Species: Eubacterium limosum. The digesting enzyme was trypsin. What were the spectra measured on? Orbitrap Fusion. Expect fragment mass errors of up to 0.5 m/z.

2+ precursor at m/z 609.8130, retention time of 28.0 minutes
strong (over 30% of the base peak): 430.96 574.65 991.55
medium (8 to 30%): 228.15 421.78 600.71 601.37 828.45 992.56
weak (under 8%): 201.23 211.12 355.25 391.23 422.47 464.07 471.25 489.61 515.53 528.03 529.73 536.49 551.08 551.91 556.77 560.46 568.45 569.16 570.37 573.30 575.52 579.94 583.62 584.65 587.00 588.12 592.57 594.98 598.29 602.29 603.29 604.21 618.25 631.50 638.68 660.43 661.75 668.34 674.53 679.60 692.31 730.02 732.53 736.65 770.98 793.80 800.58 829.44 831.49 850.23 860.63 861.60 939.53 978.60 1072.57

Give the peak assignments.
828.45 is y8, 991.55 is y9 +Y, 228.15 is b2 +VQ, 391.23 is b3 +Y, 1072.57 is b10, 211.12 is b2-NH3, 600.71 is prec-H2O^2, 829.44 is y8 iso1, 992.56 is y9 iso1

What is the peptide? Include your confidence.
VQYGGYSAFVK
Match confidence: very high